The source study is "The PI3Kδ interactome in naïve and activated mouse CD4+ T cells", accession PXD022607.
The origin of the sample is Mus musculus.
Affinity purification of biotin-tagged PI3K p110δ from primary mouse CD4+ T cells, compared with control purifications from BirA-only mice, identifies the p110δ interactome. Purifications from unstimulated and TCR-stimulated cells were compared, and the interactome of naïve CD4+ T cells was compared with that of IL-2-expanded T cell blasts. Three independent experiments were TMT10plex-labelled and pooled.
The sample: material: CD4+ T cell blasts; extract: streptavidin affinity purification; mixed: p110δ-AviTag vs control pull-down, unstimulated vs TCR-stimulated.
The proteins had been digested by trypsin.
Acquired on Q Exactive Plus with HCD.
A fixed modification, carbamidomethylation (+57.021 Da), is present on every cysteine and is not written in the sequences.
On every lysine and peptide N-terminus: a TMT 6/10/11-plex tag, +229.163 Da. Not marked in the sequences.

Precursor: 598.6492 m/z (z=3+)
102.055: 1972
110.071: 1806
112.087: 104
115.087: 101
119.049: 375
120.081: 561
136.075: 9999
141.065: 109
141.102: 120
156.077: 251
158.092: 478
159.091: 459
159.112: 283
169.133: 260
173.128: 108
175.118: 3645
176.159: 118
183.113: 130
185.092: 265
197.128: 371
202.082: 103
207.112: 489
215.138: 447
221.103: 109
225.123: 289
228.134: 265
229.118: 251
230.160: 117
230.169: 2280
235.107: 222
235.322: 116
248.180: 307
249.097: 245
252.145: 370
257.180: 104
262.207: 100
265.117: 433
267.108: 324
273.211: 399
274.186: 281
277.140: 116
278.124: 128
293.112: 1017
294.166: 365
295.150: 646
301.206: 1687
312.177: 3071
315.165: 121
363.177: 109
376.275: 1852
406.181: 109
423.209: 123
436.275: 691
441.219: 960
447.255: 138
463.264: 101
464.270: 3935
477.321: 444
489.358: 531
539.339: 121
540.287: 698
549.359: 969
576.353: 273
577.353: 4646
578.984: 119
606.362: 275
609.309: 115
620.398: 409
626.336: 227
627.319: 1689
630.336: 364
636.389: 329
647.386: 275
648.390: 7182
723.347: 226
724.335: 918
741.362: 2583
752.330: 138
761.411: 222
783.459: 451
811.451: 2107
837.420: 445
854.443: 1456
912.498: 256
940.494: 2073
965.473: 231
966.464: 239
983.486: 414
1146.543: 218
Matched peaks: 136.075 immonium Y, 648.390 b4, 577.353 b3, 464.270 b2, 175.118 y1, 312.177 y2, 741.362 y6, 230.169 cleaved tag, 811.451 b5, 940.494 b6, 102.055 immonium E, 110.071 immonium H, 627.319 y5, 301.206 b1, 854.443 y7, 293.112 internal YE, 549.359 a3, 441.219 y3, 724.335 y6-NH3, 540.287 y4, 436.275 a2, 295.150 y2-NH3, 207.112 internal AY-CO, 158.092 y1-NH3, 783.459 a5, 837.420 y7-NH3, 265.117 internal YE-CO, 983.486 y8, 620.398 a4, 273.211 a1, 294.166 y2-H2O, 267.108 internal Q[Deamidated]H, 228.134 internal LN, 912.498 a6, 229.118 internal VQ[Deamidated], 966.464 y8-NH3, 965.473 y8-H2O, 723.347 y6-H2O, 235.107 internal AY, 1146.543 y9, 423.209 y3-H2O, 315.165 internal LNS, 112.087 immonium R-NH3, 202.082 internal NS
Plausible peptides:
1) AYIAYELNSVQ[Deamidated]HR (0.99)
PTMs: deamidation on Q11
Calculated mass: 1792.9311 Da
Error: -3.0 ppm
Intensity explained: 84%
Cleavages seen: 12 of 12
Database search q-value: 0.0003
Measured neutral mass: 1792.926 Da
Residues whose order the peaks leave open: none